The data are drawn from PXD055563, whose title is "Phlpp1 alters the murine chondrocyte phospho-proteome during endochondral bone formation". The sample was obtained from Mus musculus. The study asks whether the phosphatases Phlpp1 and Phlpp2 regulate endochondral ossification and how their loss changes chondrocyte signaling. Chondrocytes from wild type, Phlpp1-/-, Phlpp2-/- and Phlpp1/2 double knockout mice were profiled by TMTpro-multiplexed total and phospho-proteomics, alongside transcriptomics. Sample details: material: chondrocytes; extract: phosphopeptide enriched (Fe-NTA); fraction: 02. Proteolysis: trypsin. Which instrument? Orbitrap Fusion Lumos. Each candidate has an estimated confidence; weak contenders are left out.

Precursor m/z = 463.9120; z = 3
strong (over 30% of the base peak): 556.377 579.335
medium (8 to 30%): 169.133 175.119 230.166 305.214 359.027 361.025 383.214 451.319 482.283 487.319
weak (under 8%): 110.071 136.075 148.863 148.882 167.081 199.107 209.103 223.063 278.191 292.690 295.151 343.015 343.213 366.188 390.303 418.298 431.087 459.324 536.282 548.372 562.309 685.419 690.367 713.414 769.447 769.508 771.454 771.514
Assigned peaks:
mz,ion
175.119,y1+ +R
383.214,y3+ +AH
482.283,y4+ +V
579.335,y5+ +P
418.298,b1+ +(tmtpro)-L
295.151,y2-NH3+
366.188,y3-NH3+
562.309,y5-NH3+
690.367,y6-H2O+
487.319,b2-H3PO4+
713.414,b4-H3PO4+
390.303,a1+
110.071,immonium H
305.214,whole tag
Best hit: (tmtpro)-LS(ph)PEPVAHR
Assignment confidence: 0.99
Mods: a TMTpro tag on the N-terminus and phosphorylation on S2 | Molecular formula: C52[13C]7H98N15[15N]2O19P | Bond coverage: 5 of 8 | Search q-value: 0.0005 | Protein's organism: Mus musculus | Residues the ladder does not order: S2-E4, A7-H8